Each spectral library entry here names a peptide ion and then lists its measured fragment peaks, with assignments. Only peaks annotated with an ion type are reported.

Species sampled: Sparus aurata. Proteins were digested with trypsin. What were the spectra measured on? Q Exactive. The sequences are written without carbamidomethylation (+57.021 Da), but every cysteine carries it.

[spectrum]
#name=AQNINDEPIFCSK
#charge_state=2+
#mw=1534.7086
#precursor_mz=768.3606
    120.080  82 <F immonium>
    129.102  196 <y1-H2O>
    130.086  65 <y1-NH3>
    147.112  109 <y1>
    183.076  350 <b2-NH3>
    200.102  999 <b2>
    200.138  319 <internal NI-CO>
    228.133  113 <internal NI>
    234.144  242 <y2>
    243.108  82 <internal QN>
    297.118  125 <b3-NH3>
    314.144  664 <b3>
    359.118  67 <internal NDE>
    394.173  371 <y3>
    399.233  127 <a4>
    427.229  113 <b4>
    541.241  446 <y4>
    751.377  893 <y6>
    862.409  126 <y7-H2O>
    880.419  167 <y7>
    995.445  279 <y8>
    1092.468  77 <y9-NH3>
    1109.487  573 <y9>
    1222.574  153 <y10>
    1336.612  211 <y11>
Confidence: confident

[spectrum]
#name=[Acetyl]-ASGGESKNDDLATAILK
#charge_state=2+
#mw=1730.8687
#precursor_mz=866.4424
    129.102  745 <y1-H2O>
    130.086  304 <y1-NH3>
    147.112  694 <y1>
    216.133  171 <internal SK>
    240.097  229 <b3-H2O>
    242.185  121 <y2-H2O>
    258.107  245 <b3>
    260.196  999 <y2>
    315.128  392 <b4>
    331.123  318 <internal SGGE>
    373.279  338 <y3>
    444.171  225 <b5>
    444.316  209 <y4>
    502.198  136 <b10(2+)>
    545.363  284 <y5>
    558.742  446 <b11(2+)>
    594.260  299 <b12(2+)>
    616.400  169 <y6>
    635.778  681 <b13-H2O(2+)>
    644.784  269 <b13(2+)>
    644.856  253 <y12(2+)>
    671.297  475 <b14-H2O(2+)>
    729.484  189 <y7>
    766.397  145 <y15(2+)>
    809.913  348 <y16(2+)>
    844.509  116 <y8>
    857.433  237 <precursor-H2O(2+)>
    857.931  334 <precursor-NH3(2+)>
    888.364  119 <b9>
    959.535  173 <y9>
    1003.390  749 <b10>
    1073.579  493 <y10>
    1116.475  161 <b11>
    1201.673  174 <y11>
    1288.703  204 <y12>
    1341.591  140 <b14-H2O>
    1359.600  220 <b14>
Confidence: confident

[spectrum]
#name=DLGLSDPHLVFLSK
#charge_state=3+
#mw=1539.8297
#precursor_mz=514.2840
    110.071  208 <H immonium>
    120.080  449 <F immonium>
    129.102  244 <y1-H2O>
    130.086  137 <y1-NH3>
    143.117  220 <internal LG-CO>
    147.112  199 <y1>
    171.112  143 <internal LG>
    201.122  999 <a2>
    229.117  143 <b2>
    234.144  141 <y2>
    235.118  149 <internal PH>
    286.138  81 <b3>
    422.256  105 <y7(2+)>
    470.782  215 <y8(2+)>
    494.296  47 <y4>
    593.362  63 <y5>
    656.862  60 <y12(2+)>
    706.446  90 <y6>
    940.557  99 <y8>
Confidence: confident

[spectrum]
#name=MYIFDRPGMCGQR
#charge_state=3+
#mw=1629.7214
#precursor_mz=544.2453
    120.079  323 <F immonium>
    136.074  674 <Y immonium>
    175.118  275 <y1>
    267.115  813 <a2>
    295.109  207 <b2>
    481.224  362 <y8(2+)>
    538.736  112 <y9(2+)>
    612.270  687 <y10(2+)>
    668.812  999 <y11(2+)>
    750.343  403 <y12(2+)>
    805.338  252 <y7>
Confidence: confident